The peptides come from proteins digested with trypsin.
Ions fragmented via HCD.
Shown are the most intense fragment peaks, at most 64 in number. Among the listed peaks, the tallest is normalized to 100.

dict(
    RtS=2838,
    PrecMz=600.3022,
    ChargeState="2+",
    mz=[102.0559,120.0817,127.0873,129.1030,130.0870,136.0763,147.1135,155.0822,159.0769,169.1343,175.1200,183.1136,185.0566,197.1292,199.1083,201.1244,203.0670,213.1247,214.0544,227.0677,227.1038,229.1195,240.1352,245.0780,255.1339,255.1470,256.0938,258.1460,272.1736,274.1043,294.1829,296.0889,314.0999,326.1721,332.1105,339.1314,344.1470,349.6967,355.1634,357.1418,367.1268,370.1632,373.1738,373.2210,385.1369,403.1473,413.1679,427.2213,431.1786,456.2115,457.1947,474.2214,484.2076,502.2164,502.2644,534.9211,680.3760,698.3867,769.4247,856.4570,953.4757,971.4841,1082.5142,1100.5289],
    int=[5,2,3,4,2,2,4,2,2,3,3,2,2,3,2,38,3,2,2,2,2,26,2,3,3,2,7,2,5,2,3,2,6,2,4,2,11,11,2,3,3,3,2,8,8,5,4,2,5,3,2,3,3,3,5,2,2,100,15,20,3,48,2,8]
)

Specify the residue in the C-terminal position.
Arginine (R).

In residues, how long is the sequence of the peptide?
11 residues.

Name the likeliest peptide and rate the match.
VQ(deam)DSAPVETPR, very high, 99%

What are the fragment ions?
mz,ion
175.1200,y1 +R
272.1736,y2 +P
373.2210,y3 +T
502.2644,y4 +E
698.3867,y6 +PV
349.6967,y6^2
769.4247,y7 +A
856.4570,y8 +S
971.4841,y9 +D
1100.5289,y10 +Q(deam)
229.1195,b2 +VQ(deam)
344.1470,b3 +D
431.1786,b4 +S
502.2164,b5 +A
255.1470,y2-NH3
680.3760,y6-H2O
953.4757,y9-H2O
1082.5142,y10-H2O
413.1679,b4-H2O
484.2076,b5-H2O
201.1244,a2
474.2214,a5
159.0769,internal SA
169.1343,internal PV-CO
185.0566,internal DS-H2O
197.1292,internal PV
199.1083,internal TP
203.0670,internal DS
245.0780,internal Q(deam)D
256.0938,internal DSA-H2O
274.1043,internal DSA
314.0999,internal Q(deam)DS-H2O
326.1721,internal PVE
332.1105,internal Q(deam)DS
403.1473,internal Q(deam)DSA
427.2213,internal PVET
102.0559,imm E